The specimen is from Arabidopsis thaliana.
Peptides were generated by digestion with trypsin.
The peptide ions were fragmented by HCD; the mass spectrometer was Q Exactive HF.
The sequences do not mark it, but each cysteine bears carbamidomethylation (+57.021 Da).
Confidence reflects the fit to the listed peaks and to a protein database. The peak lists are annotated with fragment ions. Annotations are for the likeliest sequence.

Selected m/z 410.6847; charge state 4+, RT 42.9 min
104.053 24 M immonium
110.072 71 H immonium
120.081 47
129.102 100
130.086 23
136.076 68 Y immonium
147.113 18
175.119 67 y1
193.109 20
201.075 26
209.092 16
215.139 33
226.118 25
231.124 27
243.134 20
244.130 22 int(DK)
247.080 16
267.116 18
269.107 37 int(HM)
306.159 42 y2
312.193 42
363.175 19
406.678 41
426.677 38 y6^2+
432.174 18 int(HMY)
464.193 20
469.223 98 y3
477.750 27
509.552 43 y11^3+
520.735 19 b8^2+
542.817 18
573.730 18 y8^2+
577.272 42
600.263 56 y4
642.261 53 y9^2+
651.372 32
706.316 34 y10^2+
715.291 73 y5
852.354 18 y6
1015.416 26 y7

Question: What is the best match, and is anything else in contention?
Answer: IDKHMYHDMYMR, probability 0.99

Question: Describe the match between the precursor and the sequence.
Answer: The deviation from the calculated m/z of 410.6849 is -0.5 ppm.

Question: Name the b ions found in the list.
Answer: b8.

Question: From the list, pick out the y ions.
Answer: y1, y2, y3, y4, y5, y6, y7, y8, y9, y10 and y11.